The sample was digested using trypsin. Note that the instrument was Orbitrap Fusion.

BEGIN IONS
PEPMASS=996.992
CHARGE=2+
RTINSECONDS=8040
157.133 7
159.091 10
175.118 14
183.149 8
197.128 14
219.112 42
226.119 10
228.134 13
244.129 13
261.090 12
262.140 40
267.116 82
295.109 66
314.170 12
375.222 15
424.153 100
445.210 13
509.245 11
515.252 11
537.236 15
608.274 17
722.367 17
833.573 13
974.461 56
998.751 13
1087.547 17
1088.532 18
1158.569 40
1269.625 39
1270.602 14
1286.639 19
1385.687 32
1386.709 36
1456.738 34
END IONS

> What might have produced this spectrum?
1. YMELAVQALHDAFELDK [very strong]

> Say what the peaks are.
219.11 is AF internal, 228.13 is VQ internal, 244.13 is y2-H2O, 261.09 is ME internal, 262.14 is y2, 267.12 is a2, 295.11 is b2, 314.17 is ELA internal, 375.22 is y3, 424.15 is b3, 445.21 is MELA internal, 509.25 is a4, 537.24 is b4, 608.27 is b5, 722.37 is y6, 974.46 is y8, 1087.55 is y9, 1158.57 is y10, 1269.63 is y11-NH3, 1286.64 is y11, 1385.69 is y12, 1456.74 is y13